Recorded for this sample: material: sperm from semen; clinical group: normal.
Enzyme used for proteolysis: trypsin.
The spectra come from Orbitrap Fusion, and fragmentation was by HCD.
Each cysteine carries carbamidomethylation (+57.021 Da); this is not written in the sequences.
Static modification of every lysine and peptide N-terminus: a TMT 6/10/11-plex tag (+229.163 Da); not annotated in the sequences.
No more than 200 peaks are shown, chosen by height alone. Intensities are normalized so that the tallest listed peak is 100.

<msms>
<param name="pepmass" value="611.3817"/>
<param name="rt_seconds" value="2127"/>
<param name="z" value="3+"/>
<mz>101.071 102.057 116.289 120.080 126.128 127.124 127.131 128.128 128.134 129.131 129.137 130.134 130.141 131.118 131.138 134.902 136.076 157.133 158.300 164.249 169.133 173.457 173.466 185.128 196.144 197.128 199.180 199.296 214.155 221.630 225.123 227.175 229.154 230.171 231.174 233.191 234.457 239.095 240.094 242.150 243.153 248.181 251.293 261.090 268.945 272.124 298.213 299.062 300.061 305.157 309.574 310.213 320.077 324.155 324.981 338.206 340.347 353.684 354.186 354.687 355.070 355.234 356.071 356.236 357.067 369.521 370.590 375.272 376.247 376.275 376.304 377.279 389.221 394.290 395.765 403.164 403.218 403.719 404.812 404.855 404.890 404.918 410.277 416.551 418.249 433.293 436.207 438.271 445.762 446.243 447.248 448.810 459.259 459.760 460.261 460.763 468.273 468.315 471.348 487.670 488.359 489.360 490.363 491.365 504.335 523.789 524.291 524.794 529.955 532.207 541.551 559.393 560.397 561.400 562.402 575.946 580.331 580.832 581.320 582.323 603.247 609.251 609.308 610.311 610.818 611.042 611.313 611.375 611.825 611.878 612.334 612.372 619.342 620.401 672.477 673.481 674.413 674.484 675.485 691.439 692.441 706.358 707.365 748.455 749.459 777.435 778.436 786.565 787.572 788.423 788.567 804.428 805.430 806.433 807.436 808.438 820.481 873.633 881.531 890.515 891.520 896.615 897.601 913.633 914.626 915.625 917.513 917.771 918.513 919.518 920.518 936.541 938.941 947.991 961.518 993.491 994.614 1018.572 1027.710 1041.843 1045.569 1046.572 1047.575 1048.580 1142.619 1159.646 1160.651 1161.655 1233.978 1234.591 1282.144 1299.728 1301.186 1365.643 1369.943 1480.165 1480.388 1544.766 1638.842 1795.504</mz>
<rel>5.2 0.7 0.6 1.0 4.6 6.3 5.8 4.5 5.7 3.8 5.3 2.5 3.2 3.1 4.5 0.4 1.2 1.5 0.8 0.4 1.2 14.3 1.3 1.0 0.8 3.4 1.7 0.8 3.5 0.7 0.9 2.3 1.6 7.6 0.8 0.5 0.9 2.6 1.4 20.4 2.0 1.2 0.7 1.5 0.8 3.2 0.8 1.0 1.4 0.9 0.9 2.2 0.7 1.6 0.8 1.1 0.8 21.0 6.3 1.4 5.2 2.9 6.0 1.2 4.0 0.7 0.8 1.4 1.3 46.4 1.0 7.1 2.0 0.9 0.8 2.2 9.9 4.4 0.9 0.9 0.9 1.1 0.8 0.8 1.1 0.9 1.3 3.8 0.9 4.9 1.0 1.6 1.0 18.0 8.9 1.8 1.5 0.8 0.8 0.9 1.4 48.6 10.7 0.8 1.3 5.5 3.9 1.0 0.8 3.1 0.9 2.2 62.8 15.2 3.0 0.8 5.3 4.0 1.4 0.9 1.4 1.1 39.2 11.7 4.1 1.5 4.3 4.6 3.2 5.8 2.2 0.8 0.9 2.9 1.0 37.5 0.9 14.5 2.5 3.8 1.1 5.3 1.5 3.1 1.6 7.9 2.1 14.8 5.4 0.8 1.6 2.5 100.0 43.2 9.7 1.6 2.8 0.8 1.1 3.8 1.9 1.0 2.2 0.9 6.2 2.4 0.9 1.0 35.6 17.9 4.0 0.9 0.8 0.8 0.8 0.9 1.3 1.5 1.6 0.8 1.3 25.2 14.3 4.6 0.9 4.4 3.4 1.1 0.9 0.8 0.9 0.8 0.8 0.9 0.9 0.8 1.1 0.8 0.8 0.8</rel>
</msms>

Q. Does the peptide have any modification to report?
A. No, nothing to report.

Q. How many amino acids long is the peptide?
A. Residues: 12.

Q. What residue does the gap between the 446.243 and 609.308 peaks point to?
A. The gap comes to 163.065. The residue that fits is tyrosine (Y), residue mass 163.063.

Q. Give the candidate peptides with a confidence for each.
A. {"SEYPVIQLLALK": "99%"}

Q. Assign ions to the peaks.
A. b(5) at 805.430, y(3) at 560.397, y(2) at 489.360, y(1) at 376.275, b(5)+i at 806.433, b(3) at 609.308, y(4) at 673.481, b(6) at 918.513, b(7) at 1046.572, int. IQ at 242.150, b(6)+i at 919.518, y(3)+i at 561.400, y(5) at 786.565, y(4)+i at 674.484, b(7)+i at 1047.575, b(3)+i at 610.311, y(2)+i at 490.363, b(5)+2i at 807.436, a(5) at 777.435, intact tag at 230.171, y(1)+i at 377.279, tag reporter at 127.124, y(6) at 914.626, tag reporter at 127.131, tag reporter at 128.134, y(5)+i at 787.572, tag reporter at 129.137, b(4) at 706.358, Imm-Q at 101.071, b(2) at 446.243, tag reporter at 126.128, b(7)+2i at 1048.580, tag reporter at 128.128, tag reporter at 131.138, b(8) at 1159.646, b(3)+2i at 611.313, b(6)+2i at 920.518, int. PVIQ at 438.271, a(6) at 890.515, tag reporter at 129.131, int. IQ-CO at 214.155, b(8)+i at 1160.651, int. PV at 197.128, tag reporter at 130.141, y(3)+2i at 562.402, int. IQL at 355.234, tag reporter at 130.134, y(4)+2i at 675.485, y(6)+i at 915.625, int. LL at 227.175, y(6)-NH3 at 897.601, int. PVI at 310.213, a(5)+i at 778.436, int. IQ+i at 243.153, a(6)+i at 891.520, int. LL-CO at 199.180, b(5)+3i at 808.438, y(7) at 1027.710, a(7) at 1018.572, int. LA-CO at 157.133, b(4)+i at 707.365, int. PV-CO at 169.133, Imm-Y at 136.076, int. IQL+i at 356.236, b(8)+2i at 1161.655, a(2) at 418.249, b(2)+i at 447.248, int. LA at 185.128, b(8)-NH3 at 1142.619, y(2)+2i at 491.365, int. LLA at 298.213, y(2)-H2O at 471.348, intact tag+i at 231.174, int. IQLL at 468.315

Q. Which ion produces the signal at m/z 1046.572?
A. At m/z 1046.572: b(7), corresponding to the first 7 residues (SEYPVIQ), charge 1+.